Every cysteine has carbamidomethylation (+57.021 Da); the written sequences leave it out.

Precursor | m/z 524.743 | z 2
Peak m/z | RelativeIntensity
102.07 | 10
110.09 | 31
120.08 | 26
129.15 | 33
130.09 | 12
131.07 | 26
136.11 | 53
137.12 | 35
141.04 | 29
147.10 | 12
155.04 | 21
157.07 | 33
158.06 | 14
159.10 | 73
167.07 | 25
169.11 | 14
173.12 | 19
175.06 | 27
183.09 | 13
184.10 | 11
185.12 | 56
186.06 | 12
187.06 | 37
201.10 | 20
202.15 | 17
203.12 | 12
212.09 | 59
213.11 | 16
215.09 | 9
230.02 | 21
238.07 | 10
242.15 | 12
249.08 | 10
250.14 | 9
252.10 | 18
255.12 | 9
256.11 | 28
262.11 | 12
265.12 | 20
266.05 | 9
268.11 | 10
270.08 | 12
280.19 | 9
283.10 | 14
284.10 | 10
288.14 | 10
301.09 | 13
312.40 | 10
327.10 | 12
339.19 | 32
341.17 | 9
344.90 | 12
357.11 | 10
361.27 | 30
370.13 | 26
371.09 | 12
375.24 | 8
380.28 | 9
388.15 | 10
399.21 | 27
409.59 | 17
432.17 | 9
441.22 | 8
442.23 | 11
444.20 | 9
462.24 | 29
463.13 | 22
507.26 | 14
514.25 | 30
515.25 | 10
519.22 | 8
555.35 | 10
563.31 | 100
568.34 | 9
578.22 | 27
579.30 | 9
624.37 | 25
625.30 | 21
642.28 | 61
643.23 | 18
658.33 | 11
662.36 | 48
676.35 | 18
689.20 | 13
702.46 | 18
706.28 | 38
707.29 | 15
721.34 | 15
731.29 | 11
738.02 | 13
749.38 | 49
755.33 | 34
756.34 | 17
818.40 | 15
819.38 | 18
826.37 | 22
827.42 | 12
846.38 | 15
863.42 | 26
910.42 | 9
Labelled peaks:
185.12 y(1)+ +R[Label:13C(6)15N(4)]
578.22 y(4)+ +DM[Oxidation]M
706.28 y(5)+ +Q
819.38 y(6)+ +L
159.10 b(2)+ +AS
230.02 b(3)+ +A
167.07 y(1)-H2O+
141.04 b(2)-H2O+
212.09 b(3)-H2O+
568.34 b(6)-H2O+
846.38 b(8)-H2O+
131.07 a(2)+
579.30 y(4)+ M+1
707.29 y(5)+ M+1
Candidate: ASALQDM[Oxidation]MR[Label:13C(6)15N(4)]
ID confidence: 60%
Other contenders: ASALQDMM[Oxidation]R[Label:13C(6)15N(4)] (35%)
Same sequence; the site is what is uncertain.
Protein match: Exportin-T (XPOT, O43592)
Species: Homo sapiens
Measured neutral mass: 1047.471 Da

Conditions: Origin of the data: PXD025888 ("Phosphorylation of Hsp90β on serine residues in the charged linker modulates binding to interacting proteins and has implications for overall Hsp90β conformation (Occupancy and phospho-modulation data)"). Sampled organism(s): Homo sapiens. Acquired on Orbitrap Fusion. Expect fragment mass errors of up to 0.5 m/z.